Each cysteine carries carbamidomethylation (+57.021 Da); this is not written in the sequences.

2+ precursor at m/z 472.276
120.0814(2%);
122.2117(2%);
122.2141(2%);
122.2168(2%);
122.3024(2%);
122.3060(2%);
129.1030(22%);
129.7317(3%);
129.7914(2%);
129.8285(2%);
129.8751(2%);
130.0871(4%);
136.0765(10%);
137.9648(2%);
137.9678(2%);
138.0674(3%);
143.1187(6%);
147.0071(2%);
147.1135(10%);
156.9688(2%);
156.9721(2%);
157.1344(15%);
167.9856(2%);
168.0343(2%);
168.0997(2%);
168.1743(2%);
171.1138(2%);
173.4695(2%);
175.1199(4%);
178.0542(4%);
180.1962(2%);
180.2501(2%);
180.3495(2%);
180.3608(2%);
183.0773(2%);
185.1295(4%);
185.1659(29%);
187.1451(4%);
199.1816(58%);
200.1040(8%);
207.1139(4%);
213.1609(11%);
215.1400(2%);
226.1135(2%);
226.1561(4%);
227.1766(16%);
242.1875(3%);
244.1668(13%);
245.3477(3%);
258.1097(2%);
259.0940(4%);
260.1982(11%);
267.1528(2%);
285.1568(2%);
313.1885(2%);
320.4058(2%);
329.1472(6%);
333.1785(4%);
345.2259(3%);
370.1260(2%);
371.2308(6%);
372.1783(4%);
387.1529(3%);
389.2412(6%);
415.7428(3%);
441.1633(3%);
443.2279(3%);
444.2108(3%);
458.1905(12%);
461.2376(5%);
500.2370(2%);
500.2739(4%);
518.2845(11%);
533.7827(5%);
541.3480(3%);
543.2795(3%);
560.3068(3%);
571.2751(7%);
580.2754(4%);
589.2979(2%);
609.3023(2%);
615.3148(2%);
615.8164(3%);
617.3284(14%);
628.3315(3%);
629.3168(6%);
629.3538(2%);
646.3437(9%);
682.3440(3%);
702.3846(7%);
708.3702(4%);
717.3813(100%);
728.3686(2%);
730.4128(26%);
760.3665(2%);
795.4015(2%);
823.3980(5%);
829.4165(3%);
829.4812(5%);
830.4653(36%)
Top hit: ILAQEELK
Conf.: firm
Mods: none
Explained intensity: 56%
Protein match: Uncharacterized protein (KsCSTR_42190, Q1PXG4)
Residues whose order the peaks leave open: none
Peak labels:
129.10: y1-H2O
130.09: y1-NH3
147.11: y1
157.13: LA-CO internal
185.13: LA internal
199.18: a2
200.10: AQ internal
227.18: b2
242.19: y2-H2O
258.11: QE internal
259.09: EE internal
260.20: y2
313.19: LAQ internal
329.15: AQE internal
371.23: y3-H2O
372.18: EEL internal
387.15: QEE internal
389.24: y3
458.19: AQEE internal
500.24: QEEL internal
500.27: y4-H2O
518.28: y4
628.33: y5-H2O
629.32: y5-NH3
646.34: y5
717.38: y6
830.47: y7
Apparently also in the isolation window: IVIGVQGEK [z=2] - b2 213.16, y3 333.18, y4 461.24, y5 560.31, y6 617.33, y7 730.41, y8 829.48

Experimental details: Source species: Candidatus Kuenenia stuttgartensis. French press lysis, SEC (Superdex 200, 100 mM ammonium bicarbonate), GAPDH internal standard, DTT/IAA, trypsin digestion, C18 desalting, nano-LC-MS/MS on Orbitrap Fusion, 60 min gradient. Conditions of this sample: run type: fraction series; strain: CSTR1; material: cell extract; extract: size exclusion fraction F4 (0.5 mL); fraction: F4. The peptides result from digestion with trypsin. Instrument = Orbitrap Fusion; fragmentation = HCD.